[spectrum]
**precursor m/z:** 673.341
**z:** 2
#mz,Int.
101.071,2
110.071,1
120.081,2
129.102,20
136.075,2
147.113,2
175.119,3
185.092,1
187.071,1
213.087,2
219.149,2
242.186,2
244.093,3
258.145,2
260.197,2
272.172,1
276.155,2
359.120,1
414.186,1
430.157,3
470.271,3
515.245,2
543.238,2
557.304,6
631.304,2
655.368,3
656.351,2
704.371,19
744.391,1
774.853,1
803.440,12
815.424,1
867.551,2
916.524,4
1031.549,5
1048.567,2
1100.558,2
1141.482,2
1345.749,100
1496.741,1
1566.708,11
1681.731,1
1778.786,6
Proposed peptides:
1) ADQDLVFSPTPR (prob. 99%)
Modified residues: none | Elemental formula: C59H92N16O20 | Bonds covered: 9 of 11 | Measured neutral mass: 1344.667 Da | Order not shown by the fragments: A1-D2, P9-T10
Peak labels: imm. Q at 101.071, imm. F at 120.081, y1 at 175.119, b2 at 187.071, y2 at 272.172, DQD internal at 359.120, b4 at 430.157, y4 at 470.271, a5 at 515.245, b5 at 543.238, y5 at 557.304, y6 at 704.371, y7 at 803.440, y8 at 916.524, y9 at 1031.549

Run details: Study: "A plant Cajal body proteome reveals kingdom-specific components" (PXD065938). Sampled organism(s): Nicotiana benthamiana. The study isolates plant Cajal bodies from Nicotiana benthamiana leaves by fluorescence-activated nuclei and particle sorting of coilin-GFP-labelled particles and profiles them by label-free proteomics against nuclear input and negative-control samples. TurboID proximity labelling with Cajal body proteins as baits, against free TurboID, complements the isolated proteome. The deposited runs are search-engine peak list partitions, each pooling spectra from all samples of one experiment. Recorded for this sample: material: leaf nuclear fractions and isolated Cajal bodies; extract: fluorescence-activated sorted nuclei and particles, crosslink reversed; method: label-free, Orbitrap Exploris 480, top20 HCD; pooled peak list. Enzyme: trypsin. Peaks come from MaxQuant's processed lists, in which most multiply charged fragments are given as 1+.